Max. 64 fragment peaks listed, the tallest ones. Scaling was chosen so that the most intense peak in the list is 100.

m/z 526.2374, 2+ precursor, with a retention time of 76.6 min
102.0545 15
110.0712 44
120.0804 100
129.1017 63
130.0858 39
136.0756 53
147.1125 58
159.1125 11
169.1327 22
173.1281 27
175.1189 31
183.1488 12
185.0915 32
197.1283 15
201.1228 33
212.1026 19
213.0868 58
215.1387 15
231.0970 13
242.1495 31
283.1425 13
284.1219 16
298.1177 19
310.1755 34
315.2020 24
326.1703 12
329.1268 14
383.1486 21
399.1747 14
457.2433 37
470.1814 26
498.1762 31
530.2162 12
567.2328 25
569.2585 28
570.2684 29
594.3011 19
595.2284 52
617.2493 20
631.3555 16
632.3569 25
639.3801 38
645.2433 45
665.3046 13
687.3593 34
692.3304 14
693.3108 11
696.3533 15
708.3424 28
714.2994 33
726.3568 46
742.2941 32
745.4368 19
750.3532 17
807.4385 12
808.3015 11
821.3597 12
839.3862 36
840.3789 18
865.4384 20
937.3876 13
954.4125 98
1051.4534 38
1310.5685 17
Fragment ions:
ion	m/z
y1	147.1125
y2	310.1755
y3	457.2433
y4	594.3011
y5	708.3424
y6	839.3862
y7	954.4125
b2	213.0868
b5	595.2284
b5++	298.1177
b6	742.2941
y1-H2O	129.1017
y1-NH3	130.0858
y7-NH3	937.3876
a2	185.0915
a5	567.2328
a6	714.2994
internal-MNH	383.1486
internal-NHF	399.1747
internal-DMNH	498.1762
internal-MNHF	530.2162
immonium H	110.0712
immonium F	120.0804
immonium Y	136.0756
Best hit: PDMNHFYK
Confidence: secure
Mods: none
Formula: C48H66N12O13S
Precursor mass error: +0.9 ppm
Share of listed intensity explained: 53%
Cleavages seen: 7 of 7
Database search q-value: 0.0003
Observed mass: 1050.460 Da

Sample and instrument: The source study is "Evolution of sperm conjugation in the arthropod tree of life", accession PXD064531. Conditions of this sample: organism: Cuerna striata; material: spermatostyles (pooled from several males); extract: SDS-PAGE gel slice, in-gel tryptic digest; fraction: gel slice 2. Proteins were proteolysed with trypsin. The mass spectrometer used for acquisition was Orbitrap Fusion Lumos.